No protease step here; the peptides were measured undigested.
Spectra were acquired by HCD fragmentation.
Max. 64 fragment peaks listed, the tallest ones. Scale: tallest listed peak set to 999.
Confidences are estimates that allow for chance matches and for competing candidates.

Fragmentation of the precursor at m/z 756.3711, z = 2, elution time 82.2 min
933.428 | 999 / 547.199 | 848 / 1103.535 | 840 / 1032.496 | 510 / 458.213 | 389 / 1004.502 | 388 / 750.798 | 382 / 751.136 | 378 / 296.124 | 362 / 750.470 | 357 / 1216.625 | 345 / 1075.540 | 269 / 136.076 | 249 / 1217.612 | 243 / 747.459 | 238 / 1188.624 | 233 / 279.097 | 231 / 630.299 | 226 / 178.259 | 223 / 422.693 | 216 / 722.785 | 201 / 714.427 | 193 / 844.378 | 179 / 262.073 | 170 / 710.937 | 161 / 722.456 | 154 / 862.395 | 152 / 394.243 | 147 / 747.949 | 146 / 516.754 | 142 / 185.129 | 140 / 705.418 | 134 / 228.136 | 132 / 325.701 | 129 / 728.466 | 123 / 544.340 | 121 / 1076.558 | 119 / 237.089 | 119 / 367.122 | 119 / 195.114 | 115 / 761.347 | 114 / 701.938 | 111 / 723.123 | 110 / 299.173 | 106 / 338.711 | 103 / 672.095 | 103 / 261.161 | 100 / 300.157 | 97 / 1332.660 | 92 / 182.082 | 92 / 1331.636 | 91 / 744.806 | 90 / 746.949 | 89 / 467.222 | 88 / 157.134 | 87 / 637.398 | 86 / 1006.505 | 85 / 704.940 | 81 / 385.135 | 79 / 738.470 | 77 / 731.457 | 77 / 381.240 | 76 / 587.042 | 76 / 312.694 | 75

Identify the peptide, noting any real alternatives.
RLMNDMTAVALNY (prob. 0.99)

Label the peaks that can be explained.
immonium Y = 136.08 | y1 = 182.08 | y2-NH3 = 279.10 | y2 = 296.12 | int ALN = 299.17 | b7-H2O++ = 422.69 | b8-H2O++ = 458.21 | b8++ = 467.22 | b9++ = 516.75 | b5 = 630.30 | b6 = 761.35 | b7-H2O = 844.38 | b7 = 862.40 | b8 = 933.43 | a9 = 1004.50 | b9 = 1032.50 | a10 = 1075.54 | b10 = 1103.54 | a11 = 1188.62 | b11 = 1216.63

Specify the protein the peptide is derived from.
Heat shock protein 105 kDa (HSPH1, Q92598), residues 169 to 181.

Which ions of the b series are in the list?
b5, b6, b7, b8, b9, b10 and b11.